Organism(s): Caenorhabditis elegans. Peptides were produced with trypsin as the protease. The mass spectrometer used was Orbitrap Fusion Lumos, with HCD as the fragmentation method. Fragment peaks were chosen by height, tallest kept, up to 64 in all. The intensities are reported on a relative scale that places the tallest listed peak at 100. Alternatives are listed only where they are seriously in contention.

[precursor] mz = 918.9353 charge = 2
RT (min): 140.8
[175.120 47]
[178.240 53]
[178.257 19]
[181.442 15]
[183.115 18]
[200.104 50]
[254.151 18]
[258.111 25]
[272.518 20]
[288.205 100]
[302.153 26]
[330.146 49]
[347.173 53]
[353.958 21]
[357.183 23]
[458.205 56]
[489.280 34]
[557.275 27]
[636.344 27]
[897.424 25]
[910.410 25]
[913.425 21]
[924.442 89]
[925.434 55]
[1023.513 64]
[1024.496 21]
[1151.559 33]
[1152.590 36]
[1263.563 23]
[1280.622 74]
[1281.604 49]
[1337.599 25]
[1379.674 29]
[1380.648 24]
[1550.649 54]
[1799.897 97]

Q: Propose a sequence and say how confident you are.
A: (-17.03)-QFAQVEQVC(+57.02)QFTVNR (confidence 99%)

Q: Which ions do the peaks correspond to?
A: 175.120 is y(1), 200.104 is internal AQ, 258.111 is internal EQ, 302.153 is a(3), 330.146 is b(3), 347.173 is internal FAQ, 458.205 is b(4), 489.280 is y(4), 557.275 is b(5), 636.344 is y(5), 910.410 is p-NH3++, 924.442 is y(7), 1023.513 is y(8), 1151.559 is y(9), 1263.563 is y(10)-NH3, 1280.622 is y(10), 1379.674 is y(11)

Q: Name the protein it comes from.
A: LYSozyme (lys-8, Q09975), residues 241 to 255.

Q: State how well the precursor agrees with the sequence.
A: A theoretical m/z of 918.9385 puts the error at -3.5 ppm.